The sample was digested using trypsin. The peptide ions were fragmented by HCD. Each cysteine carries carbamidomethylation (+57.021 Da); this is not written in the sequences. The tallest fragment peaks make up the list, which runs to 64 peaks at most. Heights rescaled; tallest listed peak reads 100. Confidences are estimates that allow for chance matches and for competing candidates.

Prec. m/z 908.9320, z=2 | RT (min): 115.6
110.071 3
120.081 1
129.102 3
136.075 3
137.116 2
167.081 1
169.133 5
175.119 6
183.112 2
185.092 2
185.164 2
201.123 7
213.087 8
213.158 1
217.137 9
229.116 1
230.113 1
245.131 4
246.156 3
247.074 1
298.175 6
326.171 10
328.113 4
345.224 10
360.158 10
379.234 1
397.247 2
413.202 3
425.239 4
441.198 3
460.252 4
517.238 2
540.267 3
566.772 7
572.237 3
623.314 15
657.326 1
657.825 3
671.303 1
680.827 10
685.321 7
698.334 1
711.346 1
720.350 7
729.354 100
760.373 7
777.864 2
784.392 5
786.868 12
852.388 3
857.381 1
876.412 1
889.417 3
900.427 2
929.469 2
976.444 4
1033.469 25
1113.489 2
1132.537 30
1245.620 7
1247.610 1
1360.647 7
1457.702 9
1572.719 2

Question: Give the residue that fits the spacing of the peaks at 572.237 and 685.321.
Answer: Subtraction gives 113.084, which matches the residue mass of leucine or isoleucine (L/I) (113.084).

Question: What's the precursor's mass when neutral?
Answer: Mass (neutral) 1815.849 Da, computed as (m/z − 1.00728) × 2.

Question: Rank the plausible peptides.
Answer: IMDPN[Deamidated]IVGSEHYDVAR - almost certain

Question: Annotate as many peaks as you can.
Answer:
729.354	y13++
1132.537	y10
1033.469	y9
623.314	y5
786.868	y14++
326.171	int PN[Deamidated]I
680.827	y12++
345.224	y3
360.158	b3
1457.702	y13
217.137	a2
213.087	int DP
201.123	int N[Deamidated]I-CO
685.321	b6
1360.647	y12
720.350	y13-H2O++
1245.620	y11
760.373	y6
566.772	y10++
175.119	y1
784.392	b7
976.444	y8
245.131	b2
460.252	y4
328.113	int DPN[Deamidated]
425.239	int PN[Deamidated]IV
889.417	y7
441.198	int DPN[Deamidated]I
572.237	b5
136.075	Y immonium
246.156	y2
852.388	y15++
110.071	H immonium
777.864	y14-H2O++
185.164	int IV-CO
1572.719	y14
517.238	y9++
185.092	int DP-CO
213.158	int IV
229.116	int N[Deamidated]I
247.074	int MD
657.326	a6

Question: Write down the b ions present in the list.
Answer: b2, b3, b5, b6 and b7.

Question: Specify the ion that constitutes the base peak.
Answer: The signal at m/z 729.354 is annotated y13++: the last 13 residues (PNIVGSEHYDVAR), charge 2+.

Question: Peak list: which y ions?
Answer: y1, y2, y3, y4, y5, y6, y7, y8, y9, y10, y11, y12, y13, y14 and y15.

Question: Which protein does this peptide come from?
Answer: ATP synthase F(1) complex subunit beta, mitochondrial (ATP5F1B, P06576), residues 407 to 422.